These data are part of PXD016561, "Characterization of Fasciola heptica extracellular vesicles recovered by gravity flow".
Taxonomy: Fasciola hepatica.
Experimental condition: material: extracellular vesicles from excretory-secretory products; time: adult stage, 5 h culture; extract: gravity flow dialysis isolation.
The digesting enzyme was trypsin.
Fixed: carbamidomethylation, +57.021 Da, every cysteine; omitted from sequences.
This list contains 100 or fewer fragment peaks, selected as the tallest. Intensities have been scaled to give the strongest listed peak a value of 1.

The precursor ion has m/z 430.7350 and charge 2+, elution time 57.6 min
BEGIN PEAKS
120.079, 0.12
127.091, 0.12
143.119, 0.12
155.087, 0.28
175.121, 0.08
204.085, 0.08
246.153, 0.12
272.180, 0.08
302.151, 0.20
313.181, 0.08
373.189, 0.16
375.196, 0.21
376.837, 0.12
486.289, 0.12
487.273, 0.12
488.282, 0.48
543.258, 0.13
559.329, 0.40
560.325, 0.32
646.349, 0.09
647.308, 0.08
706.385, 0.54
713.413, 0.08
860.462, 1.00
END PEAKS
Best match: GPFALEAR
Estimated confidence: 0.99
Other contenders: nothing close
Elemental formula: C39H61N11O11
Precursor mass error: +0.3 ppm
Share of listed intensity explained: 65%
Bond coverage: 6 of 7
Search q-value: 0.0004
Observed mass: 859.455 Da
Residues the ladder does not order: G1-P2
Assigned peaks: y(1) (175.121), y(2) (246.153), y(3) (375.196), y(4) (488.282), y(5) (559.329), y(6) (706.385), b(3) (302.151), b(4) (373.189), precursor (860.462), imm. F (120.079)